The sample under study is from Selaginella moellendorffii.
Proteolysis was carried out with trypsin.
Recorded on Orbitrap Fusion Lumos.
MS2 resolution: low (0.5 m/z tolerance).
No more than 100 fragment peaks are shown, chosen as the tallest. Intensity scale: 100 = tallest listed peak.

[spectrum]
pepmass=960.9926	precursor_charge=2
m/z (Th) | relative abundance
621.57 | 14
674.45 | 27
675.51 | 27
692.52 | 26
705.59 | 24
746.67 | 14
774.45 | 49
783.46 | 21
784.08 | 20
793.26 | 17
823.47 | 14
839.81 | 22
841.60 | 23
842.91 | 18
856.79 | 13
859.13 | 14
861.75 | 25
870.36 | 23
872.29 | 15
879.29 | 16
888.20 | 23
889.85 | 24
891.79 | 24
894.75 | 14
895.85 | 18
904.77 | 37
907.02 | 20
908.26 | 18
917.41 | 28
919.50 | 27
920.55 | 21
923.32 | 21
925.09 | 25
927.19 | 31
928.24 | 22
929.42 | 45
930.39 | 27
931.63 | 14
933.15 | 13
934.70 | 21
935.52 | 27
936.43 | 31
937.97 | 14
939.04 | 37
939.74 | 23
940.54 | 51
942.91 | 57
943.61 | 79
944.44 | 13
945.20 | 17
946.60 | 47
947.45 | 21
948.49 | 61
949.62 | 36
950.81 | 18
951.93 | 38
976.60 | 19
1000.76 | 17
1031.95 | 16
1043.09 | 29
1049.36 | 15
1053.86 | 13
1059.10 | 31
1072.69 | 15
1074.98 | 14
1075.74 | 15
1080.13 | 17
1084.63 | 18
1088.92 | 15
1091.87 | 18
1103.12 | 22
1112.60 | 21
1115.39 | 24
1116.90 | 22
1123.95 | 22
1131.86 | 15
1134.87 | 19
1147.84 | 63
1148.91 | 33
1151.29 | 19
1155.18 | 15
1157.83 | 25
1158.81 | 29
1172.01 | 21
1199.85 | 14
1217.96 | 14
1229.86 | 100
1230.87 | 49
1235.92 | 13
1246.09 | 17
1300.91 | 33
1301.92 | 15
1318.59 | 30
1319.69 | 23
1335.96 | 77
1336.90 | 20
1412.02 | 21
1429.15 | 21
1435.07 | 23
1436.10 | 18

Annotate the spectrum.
{"y11": 1229.86, "y12": 1300.91, "b6": 692.52, "b6-H2O": 674.45, "prec-H2O++": 951.93, "y11 isotope": 1230.87, "y12 isotope": 1301.92}

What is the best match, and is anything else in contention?
ELLHQAPGWTIEQVDGK
Match probability: 0.95

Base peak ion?
m/z 1229.86 = y11; the last 11 residues (PGWTIEQVDGK), charge 1+.

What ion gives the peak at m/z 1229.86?
What appears at m/z 1229.86 is y11, namely the last 11 residues (PGWTIEQVDGK), charge 1+.